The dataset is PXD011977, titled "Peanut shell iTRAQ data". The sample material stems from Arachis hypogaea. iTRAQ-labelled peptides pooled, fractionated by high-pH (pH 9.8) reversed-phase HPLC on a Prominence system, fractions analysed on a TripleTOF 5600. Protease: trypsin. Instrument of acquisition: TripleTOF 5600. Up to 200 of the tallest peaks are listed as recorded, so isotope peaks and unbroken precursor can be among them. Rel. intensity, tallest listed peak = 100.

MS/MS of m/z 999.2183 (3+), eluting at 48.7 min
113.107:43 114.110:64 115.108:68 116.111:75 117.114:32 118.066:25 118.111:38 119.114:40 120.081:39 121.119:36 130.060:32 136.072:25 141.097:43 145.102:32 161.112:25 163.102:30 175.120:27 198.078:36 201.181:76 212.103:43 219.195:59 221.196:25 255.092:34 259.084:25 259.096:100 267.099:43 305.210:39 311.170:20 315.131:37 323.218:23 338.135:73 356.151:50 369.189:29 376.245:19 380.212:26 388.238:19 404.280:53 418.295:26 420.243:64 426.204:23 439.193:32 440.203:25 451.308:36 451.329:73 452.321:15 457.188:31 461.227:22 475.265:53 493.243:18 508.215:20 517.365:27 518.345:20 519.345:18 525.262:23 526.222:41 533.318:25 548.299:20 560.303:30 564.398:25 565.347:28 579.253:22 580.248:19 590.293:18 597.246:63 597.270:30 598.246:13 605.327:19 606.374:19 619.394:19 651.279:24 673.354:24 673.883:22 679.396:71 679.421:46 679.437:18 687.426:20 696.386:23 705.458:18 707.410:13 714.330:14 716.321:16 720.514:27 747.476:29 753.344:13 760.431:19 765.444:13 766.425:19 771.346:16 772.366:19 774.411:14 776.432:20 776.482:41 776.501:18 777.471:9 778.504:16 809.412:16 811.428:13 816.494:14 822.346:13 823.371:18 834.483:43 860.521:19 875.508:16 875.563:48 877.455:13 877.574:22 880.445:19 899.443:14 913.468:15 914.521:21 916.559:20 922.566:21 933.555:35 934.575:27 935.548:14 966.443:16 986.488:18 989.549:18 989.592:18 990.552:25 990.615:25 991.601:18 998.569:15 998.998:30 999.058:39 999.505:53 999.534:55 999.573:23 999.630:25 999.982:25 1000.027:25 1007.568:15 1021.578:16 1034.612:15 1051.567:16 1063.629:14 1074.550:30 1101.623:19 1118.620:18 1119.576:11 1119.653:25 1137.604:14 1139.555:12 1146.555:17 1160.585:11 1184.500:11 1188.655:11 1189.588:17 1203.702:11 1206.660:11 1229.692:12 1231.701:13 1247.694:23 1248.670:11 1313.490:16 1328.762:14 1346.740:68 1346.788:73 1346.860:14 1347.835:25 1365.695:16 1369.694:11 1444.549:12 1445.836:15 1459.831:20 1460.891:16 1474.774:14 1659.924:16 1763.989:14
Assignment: [iTRAQ8plex]-VITESVGEQVVGEFVEPNVPMK[iTRAQ8plex]
Chance of being right: 0.90
Alternative assignments: n/a
Formula: C120[13C]14H219N31[15N]2O41S; Intensity explained: 19%; Species: Arachis hypogaea; Precursor neutral mass: 2994.633 Da; Order not fixed by the main ion series: T3-S5, G7-Q9, G12-V15, P17-V19, P20-K22
Peak identities:
| m/z | ion |
|---|---|
| 113.107 | reporter |
| 114.110 | reporter |
| 115.108 | reporter |
| 116.111 | reporter |
| 117.114 | reporter |
| 118.111 | reporter |
| 119.114 | reporter |
| 121.119 | reporter |
| 305.210 | cleaved tag |
| 404.280 | b(1) |
| 517.365 | b(2) |
| 673.883 | y(9)-H2O++ |
| 679.421 | y(3) |
| 834.483 | b(5) |
| 875.508 | y(5)-NH3 |
| 933.555 | b(6) |
| 989.592 | y(6) |
| 1101.623 | b(8)-H2O |
| 1118.620 | y(7) |
| 1229.692 | b(9)-H2O |
| 1247.694 | b(9) |
| 1328.762 | b(10)-H2O |
| 1346.740 | b(10) |
| 1445.836 | b(11) |